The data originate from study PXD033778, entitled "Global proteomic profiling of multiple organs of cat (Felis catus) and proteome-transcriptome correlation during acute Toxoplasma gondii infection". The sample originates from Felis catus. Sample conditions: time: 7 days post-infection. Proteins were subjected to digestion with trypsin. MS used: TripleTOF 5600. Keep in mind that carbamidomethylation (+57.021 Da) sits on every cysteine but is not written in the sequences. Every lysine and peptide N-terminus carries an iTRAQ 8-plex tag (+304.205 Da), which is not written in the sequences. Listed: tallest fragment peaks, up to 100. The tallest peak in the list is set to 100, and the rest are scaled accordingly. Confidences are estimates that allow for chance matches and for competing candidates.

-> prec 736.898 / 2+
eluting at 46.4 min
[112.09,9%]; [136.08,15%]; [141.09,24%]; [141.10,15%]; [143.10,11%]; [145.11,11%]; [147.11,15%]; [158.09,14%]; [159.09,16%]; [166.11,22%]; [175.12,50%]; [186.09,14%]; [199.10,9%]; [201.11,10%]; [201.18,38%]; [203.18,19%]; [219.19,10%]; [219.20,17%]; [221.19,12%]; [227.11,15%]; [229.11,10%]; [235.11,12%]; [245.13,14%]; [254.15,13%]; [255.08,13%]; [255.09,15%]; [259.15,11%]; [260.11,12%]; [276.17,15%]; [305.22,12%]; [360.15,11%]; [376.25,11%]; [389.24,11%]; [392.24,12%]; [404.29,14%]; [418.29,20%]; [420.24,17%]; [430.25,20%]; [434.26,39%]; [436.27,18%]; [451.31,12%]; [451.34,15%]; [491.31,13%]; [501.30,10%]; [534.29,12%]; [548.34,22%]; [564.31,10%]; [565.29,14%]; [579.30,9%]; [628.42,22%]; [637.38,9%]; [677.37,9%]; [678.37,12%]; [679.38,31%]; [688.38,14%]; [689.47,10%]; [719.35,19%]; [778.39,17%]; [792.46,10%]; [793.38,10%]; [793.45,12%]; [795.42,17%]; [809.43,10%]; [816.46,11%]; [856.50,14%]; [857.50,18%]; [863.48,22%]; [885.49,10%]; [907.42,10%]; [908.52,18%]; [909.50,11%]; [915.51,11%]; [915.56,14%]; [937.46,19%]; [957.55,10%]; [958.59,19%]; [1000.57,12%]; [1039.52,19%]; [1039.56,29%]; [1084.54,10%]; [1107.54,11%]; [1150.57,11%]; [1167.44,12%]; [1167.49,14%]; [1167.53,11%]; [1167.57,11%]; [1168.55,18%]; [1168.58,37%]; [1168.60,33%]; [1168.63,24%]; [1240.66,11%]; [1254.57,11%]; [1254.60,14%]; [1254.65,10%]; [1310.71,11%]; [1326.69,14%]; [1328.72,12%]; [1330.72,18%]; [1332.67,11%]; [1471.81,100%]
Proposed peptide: EMIMQFITR [99%]
Modified residues: only the fixed ones
Calculated mass: 1471.7834 Da
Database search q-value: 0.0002
From protein: dynamin GTPase (DNM3, A0ABI7WCV6)
Organism: Felis catus
Precursor neutral mass: 1471.781 Da
Residues the ladder does not order: none
Peak labels:
  175.12 y1
  276.17 y2
  795.42 y6
  908.52 y7
  1039.56 y8
  434.26 b1
  565.29 b2
  678.37 b3
  809.43 b4
  937.46 b5
  1084.54 b6
  158.09 y1-NH3
  778.39 y6-NH3